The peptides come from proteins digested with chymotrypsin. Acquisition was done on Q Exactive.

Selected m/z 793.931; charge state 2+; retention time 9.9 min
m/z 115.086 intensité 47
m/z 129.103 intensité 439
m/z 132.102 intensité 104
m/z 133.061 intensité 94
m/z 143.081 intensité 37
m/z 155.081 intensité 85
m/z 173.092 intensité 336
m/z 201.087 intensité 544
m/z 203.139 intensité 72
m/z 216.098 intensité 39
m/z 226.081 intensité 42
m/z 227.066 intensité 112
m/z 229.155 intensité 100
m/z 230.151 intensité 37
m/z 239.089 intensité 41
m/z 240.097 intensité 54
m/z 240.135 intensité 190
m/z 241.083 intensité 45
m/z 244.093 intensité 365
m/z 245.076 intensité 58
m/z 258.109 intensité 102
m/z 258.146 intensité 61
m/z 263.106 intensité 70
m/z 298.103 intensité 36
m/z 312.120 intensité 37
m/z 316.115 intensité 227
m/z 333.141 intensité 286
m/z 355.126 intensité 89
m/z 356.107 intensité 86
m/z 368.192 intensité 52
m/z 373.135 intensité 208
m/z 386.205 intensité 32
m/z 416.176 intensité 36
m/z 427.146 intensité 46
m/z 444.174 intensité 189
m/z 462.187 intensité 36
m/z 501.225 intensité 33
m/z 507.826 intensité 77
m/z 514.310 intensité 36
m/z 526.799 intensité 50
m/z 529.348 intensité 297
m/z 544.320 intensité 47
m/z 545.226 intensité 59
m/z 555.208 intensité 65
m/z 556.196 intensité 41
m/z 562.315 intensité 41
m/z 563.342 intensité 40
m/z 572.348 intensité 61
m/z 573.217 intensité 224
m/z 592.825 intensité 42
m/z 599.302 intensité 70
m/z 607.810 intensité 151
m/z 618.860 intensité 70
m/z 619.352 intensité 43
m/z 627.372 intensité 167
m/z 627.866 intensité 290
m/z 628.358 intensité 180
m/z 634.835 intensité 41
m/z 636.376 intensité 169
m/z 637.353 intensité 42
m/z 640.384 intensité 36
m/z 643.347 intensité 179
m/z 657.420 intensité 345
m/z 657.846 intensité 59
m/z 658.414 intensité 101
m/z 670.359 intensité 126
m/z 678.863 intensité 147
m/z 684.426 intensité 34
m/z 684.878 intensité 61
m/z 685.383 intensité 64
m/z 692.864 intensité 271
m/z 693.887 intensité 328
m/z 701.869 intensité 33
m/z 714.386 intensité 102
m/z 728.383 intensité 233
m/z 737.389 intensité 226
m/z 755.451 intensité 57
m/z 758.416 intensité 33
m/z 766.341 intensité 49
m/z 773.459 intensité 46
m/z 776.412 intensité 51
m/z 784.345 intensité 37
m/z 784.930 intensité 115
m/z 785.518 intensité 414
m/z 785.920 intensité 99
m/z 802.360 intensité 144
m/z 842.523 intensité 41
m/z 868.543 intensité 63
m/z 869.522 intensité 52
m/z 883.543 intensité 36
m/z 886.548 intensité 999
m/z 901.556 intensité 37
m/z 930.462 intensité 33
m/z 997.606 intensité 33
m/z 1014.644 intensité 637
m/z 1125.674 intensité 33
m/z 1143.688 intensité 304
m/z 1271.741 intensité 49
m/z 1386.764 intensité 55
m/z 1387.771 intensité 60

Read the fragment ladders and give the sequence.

Precursor at m/z 793.931 and 2+, hence neutral mass 1585.847 Da.

With water plus a proton (19.018) as the starting point, the y ladder from the C-terminus reads:
y1 132.102: +113.084 = L/I
y2 203.139: +71.037 = A
y ion 529.348: +326.209 = a gap, not read here
y ion 886.548: +357.200 = a gap, not read here
y ion 1014.644: +128.096 = K
y ion 1143.688: +129.044 = E
y ion 1271.741: +128.053 = Q
y ion 1386.764: +115.023 = D
Delta mass, final y ion to intact peptide (MH+): 200.09 = a gap that may be A + E (this step gives no order)

The b ladder begins at 1.007 (a proton) and is read from the N-terminus:
b2 201.087: +200.080 = a gap that may be A + E, or C + P (this step gives no order)
b3 316.115: +115.028 = D
b4 444.174: +128.059 = Q
b5 573.217: +129.043 = E
b7 802.360: +229.143 = a gap that may be K + T (this step gives no order)
b8 930.462: +128.102 = K

Across the two ladders, b 802.360 to the complement of y 886.548: 101.05 = T
Across the two ladders, b 930.462 to the complement of y 529.348: 128.05 = Q

Putting the steps together: [200.080 Da]DQEKTKQ[326.209 Da]AL. This is not a full sequence. L is written for L/I.

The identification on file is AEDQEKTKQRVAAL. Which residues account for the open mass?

200.080: AE, 200.080 by calculation
326.209: RVA, 326.207 by calculation
Total: 1585.842 Da calculated, 1585.847 Da from the precursor.

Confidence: 0.99
Peak assignments:
886.548	y8+
1014.644	y9+
201.087	b2+
244.093	int. DQ
173.092	a2+
693.887	y12++
1143.688	y10+
529.348	y5+
627.866	y11-NH3++
692.864	b12++
728.383	b13++
316.115	b3+
573.217	b5+
373.135	int. EDQ
240.135	int. EK-H2O
444.174	b4+
636.376	y11++
627.372	y11-H2O++
607.810	b10++
802.360	b7+
784.930	parent-H2O++
227.066	int. ED-H2O
132.102	y1+
258.109	int. QE
355.126	int. EDQ-H2O
507.826	y9++
203.139	y2+
599.302	b10-NH3++
555.208	b5-H2O+
685.383	y12-NH3++
868.543	y8-H2O+
684.878	y12-H2O++
572.348	y10++
258.146	int. EK
1387.771	y12+ 13C
245.076	int. ED
1386.764	y12+
240.097	int. QE-H2O
368.192	int. QEK-H2O
869.522	y8-NH3+
1271.741	y11+
115.086	int. AA-CO
427.146	b4-NH3+
563.342	y10-H2O++
216.098	int. DQ-CO
143.081	int. AA
230.151	int. KT
784.345	b7-H2O+
640.384	y6-NH3+
298.103	b3-H2O+
514.310	int. TKQR
416.176	a4+
758.416	y13++
1125.674	y10-H2O+
930.462	b8+
386.205	int. QEK